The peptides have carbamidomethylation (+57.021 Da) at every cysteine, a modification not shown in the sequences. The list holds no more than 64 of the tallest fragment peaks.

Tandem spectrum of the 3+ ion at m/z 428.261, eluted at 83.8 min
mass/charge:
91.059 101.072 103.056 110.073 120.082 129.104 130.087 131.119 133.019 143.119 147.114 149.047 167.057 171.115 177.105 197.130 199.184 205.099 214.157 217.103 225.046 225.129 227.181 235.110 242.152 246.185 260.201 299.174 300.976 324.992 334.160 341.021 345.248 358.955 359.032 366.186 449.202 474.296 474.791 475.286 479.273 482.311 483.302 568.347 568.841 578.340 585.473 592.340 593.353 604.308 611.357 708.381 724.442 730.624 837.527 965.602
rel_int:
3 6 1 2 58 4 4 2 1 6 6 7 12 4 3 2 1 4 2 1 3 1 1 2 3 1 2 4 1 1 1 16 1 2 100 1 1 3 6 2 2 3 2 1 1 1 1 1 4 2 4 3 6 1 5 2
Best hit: FGLQILEHVVK
Confidence: 0.99
PTMs: none
Molecular formula: C61H99N15O15
Monoisotopic mass: 1281.7445 Da
Share of listed intensity explained: 40%
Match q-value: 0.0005
Protein match: Exportin-5 (XPO5, Q9HAV4)
Position in protein: 66-76
Protein's organism: Homo sapiens
Peptide ends: one end was not made by the enzyme
Order not fixed by the main ion series: none
Assigned peaks:
147.114,y1
246.185,y2
345.248,y3
482.311,y4
611.357,y5
724.442,y6
837.527,y7
483.302,y8++
568.347,y10++
205.099,b2
568.841,b10++
129.104,y1-H2O
130.087,y1-NH3
593.353,y5-H2O
474.296,y8-H2O++
474.791,y8-NH3++
177.105,a2
299.174,internal GLQ
101.072,Imm-Q
110.073,Imm-H
120.082,Imm-F

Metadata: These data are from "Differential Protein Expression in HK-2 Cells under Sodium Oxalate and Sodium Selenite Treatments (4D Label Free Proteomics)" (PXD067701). Taxon: Homo sapiens. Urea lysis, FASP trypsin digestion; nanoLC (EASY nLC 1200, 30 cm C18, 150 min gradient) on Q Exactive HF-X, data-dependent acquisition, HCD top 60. Sample conditions: strain: HK-2; material: cells. The proteins underwent trypsin digestion. Peptide fragmentation: HCD.